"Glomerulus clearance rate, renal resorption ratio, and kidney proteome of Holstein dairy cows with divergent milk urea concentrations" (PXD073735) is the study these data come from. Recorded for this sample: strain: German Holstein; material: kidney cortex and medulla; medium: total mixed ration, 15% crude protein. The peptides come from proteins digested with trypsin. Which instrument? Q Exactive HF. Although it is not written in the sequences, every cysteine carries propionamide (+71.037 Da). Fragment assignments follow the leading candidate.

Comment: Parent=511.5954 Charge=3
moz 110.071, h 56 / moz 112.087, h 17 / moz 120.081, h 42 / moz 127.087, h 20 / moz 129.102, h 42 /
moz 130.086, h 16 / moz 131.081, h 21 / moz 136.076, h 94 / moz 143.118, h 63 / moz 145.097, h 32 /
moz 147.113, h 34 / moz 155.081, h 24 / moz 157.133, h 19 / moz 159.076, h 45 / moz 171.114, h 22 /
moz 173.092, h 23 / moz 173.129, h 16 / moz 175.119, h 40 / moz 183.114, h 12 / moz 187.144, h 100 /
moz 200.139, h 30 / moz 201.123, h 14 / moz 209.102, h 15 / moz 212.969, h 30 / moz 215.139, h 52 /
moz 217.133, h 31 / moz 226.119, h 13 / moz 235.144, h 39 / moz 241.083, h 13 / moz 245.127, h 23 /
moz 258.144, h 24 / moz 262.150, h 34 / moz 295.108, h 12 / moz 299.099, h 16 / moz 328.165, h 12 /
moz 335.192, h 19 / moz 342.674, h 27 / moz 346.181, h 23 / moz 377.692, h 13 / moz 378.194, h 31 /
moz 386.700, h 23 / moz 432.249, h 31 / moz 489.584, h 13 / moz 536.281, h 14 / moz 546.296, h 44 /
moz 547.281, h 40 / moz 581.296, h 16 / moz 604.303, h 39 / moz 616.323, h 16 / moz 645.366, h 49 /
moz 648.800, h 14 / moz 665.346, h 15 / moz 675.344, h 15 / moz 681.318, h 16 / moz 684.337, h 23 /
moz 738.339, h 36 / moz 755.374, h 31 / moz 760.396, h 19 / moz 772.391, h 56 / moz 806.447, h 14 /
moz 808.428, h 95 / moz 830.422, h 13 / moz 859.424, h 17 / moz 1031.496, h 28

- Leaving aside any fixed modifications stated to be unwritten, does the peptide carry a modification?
  Nope.

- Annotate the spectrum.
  {"y(1)": 175.119, "y(6)": 604.303, "y(7)": 675.344, "y(8)": 772.391, "y(8) 2+": 386.700, "y(9)": 859.424, "b(2)": 159.076, "b(3)": 258.144, "y(8)-NH3": 755.374, "y(8)-H2O 2+": 377.692, "a(2)": 131.081, "immonium R-NH3": 112.087, "immonium F": 120.081}

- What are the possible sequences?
  SAVPFTASPASSSAPR
Confidence: 99%